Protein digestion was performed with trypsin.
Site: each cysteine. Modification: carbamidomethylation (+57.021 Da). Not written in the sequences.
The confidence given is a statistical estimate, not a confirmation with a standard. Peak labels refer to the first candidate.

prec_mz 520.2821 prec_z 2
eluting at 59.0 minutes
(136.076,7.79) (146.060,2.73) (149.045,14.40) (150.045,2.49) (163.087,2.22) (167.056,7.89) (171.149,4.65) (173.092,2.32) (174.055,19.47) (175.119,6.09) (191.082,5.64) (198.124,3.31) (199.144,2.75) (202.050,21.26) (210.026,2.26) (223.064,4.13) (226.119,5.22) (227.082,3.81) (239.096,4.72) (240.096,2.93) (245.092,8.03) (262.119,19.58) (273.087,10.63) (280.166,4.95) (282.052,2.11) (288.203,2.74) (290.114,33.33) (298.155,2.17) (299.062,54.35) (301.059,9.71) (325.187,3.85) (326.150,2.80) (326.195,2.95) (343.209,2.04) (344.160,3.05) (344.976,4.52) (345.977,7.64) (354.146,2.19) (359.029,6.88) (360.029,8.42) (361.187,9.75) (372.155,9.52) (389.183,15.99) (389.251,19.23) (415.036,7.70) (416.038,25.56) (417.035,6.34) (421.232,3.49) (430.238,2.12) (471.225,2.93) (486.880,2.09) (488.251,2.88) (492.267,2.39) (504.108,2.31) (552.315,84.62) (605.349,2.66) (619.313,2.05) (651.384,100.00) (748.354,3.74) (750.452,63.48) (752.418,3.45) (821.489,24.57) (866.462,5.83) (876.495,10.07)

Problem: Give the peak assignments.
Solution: 136.076 -> imm. Y | 171.149 -> int VV-CO | 175.119 -> y1 | 191.082 -> a1 | 199.144 -> int VV | 262.119 -> a2 | 288.203 -> y2 | 290.114 -> b2 | 326.195 -> y5++ | 361.187 -> a3 | 389.183 -> b3 | 389.251 -> y3 | 488.251 -> b4 | 552.315 -> y4 | 651.384 -> y5 | 750.452 -> y6 | 821.489 -> y7

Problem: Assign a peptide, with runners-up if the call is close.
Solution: W(+31.99)AVVYTIR
Est. probability: 90%